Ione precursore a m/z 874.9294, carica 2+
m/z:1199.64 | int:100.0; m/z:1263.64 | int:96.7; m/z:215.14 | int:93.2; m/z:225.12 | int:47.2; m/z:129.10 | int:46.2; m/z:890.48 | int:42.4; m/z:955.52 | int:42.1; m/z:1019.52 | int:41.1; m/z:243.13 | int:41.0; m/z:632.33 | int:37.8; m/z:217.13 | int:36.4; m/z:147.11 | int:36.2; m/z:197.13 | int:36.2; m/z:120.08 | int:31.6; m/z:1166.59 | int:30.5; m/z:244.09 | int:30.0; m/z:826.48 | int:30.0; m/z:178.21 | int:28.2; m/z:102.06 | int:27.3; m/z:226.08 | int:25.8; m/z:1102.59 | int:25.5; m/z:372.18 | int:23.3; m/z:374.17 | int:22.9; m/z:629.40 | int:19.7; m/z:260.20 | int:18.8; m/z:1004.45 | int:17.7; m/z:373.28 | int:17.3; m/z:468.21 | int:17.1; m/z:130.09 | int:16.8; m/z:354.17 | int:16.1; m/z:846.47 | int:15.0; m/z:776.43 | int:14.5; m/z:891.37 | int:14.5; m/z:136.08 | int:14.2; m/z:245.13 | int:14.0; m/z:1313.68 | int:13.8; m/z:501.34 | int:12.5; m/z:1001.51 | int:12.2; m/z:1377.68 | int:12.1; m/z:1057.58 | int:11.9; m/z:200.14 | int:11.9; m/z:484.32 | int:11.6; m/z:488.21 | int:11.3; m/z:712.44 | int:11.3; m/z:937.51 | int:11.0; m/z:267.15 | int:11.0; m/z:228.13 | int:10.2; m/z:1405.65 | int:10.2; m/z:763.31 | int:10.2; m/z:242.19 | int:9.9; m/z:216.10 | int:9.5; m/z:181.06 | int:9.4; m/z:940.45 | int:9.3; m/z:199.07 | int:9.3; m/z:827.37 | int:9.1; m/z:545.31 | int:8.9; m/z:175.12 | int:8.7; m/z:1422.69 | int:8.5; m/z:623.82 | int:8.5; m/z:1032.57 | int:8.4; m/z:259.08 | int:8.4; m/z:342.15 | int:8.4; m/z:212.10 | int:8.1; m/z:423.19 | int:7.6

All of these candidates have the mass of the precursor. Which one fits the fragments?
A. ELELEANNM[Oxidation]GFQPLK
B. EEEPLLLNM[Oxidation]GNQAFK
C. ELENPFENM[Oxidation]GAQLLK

C (ELENPFENM[Oxidation]GAQLLK). Matched ions (b and y): 5 for A, 1 for B and 14 for C.

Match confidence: confident
Annotated peaks:
  102.06 a1
  120.08 imm F
  129.10 y1-H2O
  130.09 y1-NH3
  147.11 y1
  212.10 int(NP)
  215.14 a2
  216.10 int(EN-CO)
  217.13 int(PF-CO)
  225.12 b2-H2O
  226.08 int(EN-H2O)
  242.19 y2-H2O
  243.13 b2
  244.09 int(EN)
  245.13 int(PF)
  260.20 y2
  354.17 b3-H2O
  372.18 b3
  373.28 y3
  374.17 int(PFE)
  468.21 b4-H2O
  484.32 y4-NH3
  488.21 int(ENPF)
  501.34 y4
  623.82 y11-NH3^2+
  629.40 y6
  632.33 y11^2+
  712.44 y7-CH4SO
  776.43 y7
  826.48 y8-CH4SO
  890.48 y8
  955.52 y9-CH4SO
  1001.51 y9-H2O
  1019.52 y9
  1102.59 y10-CH4SO
  1166.59 y10
  1199.64 y11-CH4SO
  1263.64 y11
  1313.68 y12-CH4SO
  1377.68 y12